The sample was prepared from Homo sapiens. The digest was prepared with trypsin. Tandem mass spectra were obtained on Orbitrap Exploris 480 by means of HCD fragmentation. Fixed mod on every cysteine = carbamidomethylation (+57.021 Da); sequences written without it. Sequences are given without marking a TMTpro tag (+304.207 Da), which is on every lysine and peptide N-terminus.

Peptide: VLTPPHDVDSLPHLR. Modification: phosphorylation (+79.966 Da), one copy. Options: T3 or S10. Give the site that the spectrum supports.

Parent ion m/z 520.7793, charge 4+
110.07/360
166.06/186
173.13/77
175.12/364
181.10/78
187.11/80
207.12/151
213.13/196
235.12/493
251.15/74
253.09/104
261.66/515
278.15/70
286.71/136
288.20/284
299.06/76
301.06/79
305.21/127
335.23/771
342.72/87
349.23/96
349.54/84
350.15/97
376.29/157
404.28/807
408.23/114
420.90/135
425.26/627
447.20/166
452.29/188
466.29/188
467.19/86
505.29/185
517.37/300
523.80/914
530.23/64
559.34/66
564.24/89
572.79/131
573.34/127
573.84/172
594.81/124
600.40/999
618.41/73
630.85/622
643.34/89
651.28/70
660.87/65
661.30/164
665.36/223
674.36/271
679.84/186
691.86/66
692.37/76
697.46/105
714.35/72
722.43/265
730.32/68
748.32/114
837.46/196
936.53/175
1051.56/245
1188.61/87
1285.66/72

So it is T3: VLT(+79.97)PPHDVDSLPHLR. Compatible with y6 at 722.43, y7 at 837.46 and y9 at 1051.56: T3. Not compatible: S10.

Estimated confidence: firm, 99%
Peak labels:
* 110.07 = immonium H
* 175.12 = y1
* 207.12 = internal PH-28
* 213.13 = y3(2+)
* 235.12 = internal PH
* 251.15 = internal HL
* 253.09 = internal HD
* 261.66 = y4(2+)
* 288.20 = y2
* 305.21 = whole tag
* 350.15 = internal PHD
* 376.29 = a1
* 404.28 = b1
* 408.23 = y3-17
* 425.26 = y3
* 447.20 = internal PPHD
* 466.29 = b6-98(2+)
* 467.19 = internal HDVD
* 505.29 = y4-17
* 517.37 = b2
* 523.80 = b7-98(2+)
* 564.24 = internal PHDVD
* 572.79 = b7(2+)
* 573.34 = b8-98(2+)
* 573.84 = b8-98(2+) iso1
* 594.81 = y10(2+)
* 600.40 = b3-98
* 630.85 = b9-98(2+)
* 643.34 = y11(2+)
* 651.28 = internal PHDVDS
* 661.30 = internal PPHDVD
* 674.36 = b10-98(2+)
* 679.84 = b9(2+)
* 691.86 = y12(2+)
* 692.37 = y12(2+) iso1
* 697.46 = b4-98
* 714.35 = b10-18(2+)
* 722.43 = y6
* 837.46 = y7
* 936.53 = y8
* 1051.56 = y9
* 1188.61 = y10
* 1285.66 = y11